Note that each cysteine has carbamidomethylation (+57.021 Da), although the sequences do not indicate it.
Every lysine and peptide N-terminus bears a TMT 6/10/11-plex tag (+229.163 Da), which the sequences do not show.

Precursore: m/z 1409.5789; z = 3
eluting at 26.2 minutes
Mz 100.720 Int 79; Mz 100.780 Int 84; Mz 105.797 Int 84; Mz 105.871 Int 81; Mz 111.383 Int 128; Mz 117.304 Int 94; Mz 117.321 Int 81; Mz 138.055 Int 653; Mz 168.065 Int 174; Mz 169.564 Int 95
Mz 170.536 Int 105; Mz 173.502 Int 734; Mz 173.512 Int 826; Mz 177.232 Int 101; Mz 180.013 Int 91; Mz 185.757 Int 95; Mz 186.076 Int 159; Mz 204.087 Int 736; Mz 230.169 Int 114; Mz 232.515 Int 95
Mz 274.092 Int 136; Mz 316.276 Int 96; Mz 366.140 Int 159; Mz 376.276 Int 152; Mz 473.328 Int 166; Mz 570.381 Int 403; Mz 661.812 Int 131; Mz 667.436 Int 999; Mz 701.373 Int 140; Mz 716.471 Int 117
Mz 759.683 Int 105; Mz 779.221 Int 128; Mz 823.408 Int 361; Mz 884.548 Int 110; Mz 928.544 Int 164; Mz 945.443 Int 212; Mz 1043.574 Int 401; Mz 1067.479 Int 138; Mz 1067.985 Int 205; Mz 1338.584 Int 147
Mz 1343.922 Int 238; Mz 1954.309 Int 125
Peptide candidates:
* KEPDDSRDEDEDEDESS(ph)EEDS(ph)EDEEPPPK selected as M+1	0.35
* KEPDDSRDEDEDEDES(ph)SEEDS(ph)EDEEPPPK selected as M+1	0.30
* KEPDDSRDEDEDEDES(ph)S(ph)EEDSEDEEPPPK selected as M+1	0.25
Same sequence; the site is what is uncertain.
Protein match: Heterochromatin protein 1-binding protein 3 (HP1BP3, Q5SSJ5); Position in protein: 426-454; Taxon: Homo sapiens
Matched peaks under the best match: 230.169 cleaved tag, 376.276 y_1, 473.328 y_2, 570.381 y_3, 667.436 y_4, 701.373 b_8 2+, 716.471 b_2, 823.408 b_10 2+, 928.544 b_4, 945.443 b_12 2+, 1043.574 b_5, 1067.479 b_14 2+, 1067.985 b_14 2+ M+1

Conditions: Species of origin: Homo sapiens. Phosphoproteomic comparison of non-functioning pituitary neuroendocrine tumours grouped as non-invasive/non-recurrent, invasive and recurrent, aiming to find phosphorylation markers of recurrence after surgery. Tumour lysates were pooled per subgroup, TMT 4-plex labelled, combined, fractionated into 12 fractions and each fraction run in duplicate. The sample: material: pituitary tumour tissue; clinical group: non-functioning pituitary tumour; extract: TiO2 phosphopeptide enrichment; tmt channels: non-invasive/non-recurrent (126), invasive (127, 129), recurrent (130); fraction: bRPLC fraction 8. Protein digestion was performed with trypsin. Fragmentation by HCD; spectra measured on LTQ Orbitrap.